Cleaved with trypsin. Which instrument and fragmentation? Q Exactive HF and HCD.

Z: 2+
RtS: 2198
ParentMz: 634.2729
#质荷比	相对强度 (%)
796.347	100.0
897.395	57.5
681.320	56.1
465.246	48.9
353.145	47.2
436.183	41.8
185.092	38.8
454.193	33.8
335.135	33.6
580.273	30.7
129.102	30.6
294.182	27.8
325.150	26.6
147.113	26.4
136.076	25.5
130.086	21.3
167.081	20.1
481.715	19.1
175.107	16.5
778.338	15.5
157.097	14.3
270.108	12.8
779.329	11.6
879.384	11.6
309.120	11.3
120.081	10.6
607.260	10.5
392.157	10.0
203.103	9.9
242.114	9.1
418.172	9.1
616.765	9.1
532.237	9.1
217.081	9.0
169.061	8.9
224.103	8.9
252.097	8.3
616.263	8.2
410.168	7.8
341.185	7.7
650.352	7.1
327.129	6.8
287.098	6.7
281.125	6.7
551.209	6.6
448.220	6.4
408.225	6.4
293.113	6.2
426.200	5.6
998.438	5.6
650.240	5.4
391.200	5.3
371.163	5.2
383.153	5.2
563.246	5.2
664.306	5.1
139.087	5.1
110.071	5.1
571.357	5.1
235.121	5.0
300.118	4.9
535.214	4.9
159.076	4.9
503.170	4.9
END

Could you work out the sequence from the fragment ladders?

In neutral form, the 2+ precursor at m/z 634.2729 has a mass of 1266.531 Da.

y ladder, starting at 19.018 for water plus a proton, read from the C-terminus:
y1 147.113: +128.095 = K
y2 294.182: +147.069 = F
y3 408.225: +114.043 = N
y4 465.246: +57.021 = G
y5 580.273: +115.027 = D
y6 681.320: +101.047 = T
y7 796.347: +115.027 = D
y8 897.395: +101.048 = T
y9 998.438: +101.043 = T
Interval from the last y ion to the full peptide (MH+): 269.10 = an open gap

b series from the N-terminal end, starting value H+ (1.007):
b 169.061: +168.054 = an open gap
b 270.108: +101.047 = T

So far the sequence reads [168.054]TTTDTDGNFK, with masses in place of the unread parts.

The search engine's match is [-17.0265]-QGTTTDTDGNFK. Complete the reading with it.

168.054: [-17.0265]-QG, 168.053 by calculation
Peptide mass: 1266.536 Da (calculated).

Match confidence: 99%
Ion assignments:
- immonium F, 120.081
- y1-H2O, 129.102
- y1-NH3, 130.086
- y1, 147.113
- GT internal, 159.076
- b2, 169.061
- TT-CO internal, 175.107
- TT-H2O internal, 185.092
- TT internal, 203.103
- TD internal, 217.081
- a3, 242.114
- b3-H2O, 252.097
- b3, 270.108
- DGN internal, 287.098
- y2, 294.182
- b4-H2O, 353.145
- y3-NH3, 391.200
- y3, 408.225
- y4-NH3, 448.220
- b5-H2O, 454.193
- y4, 465.246
- y5-NH3, 563.246
- y5, 580.273
- y6, 681.320
- y7-H2O, 778.338
- y7, 796.347
- y8-H2O, 879.384
- y8, 897.395
- y9, 998.438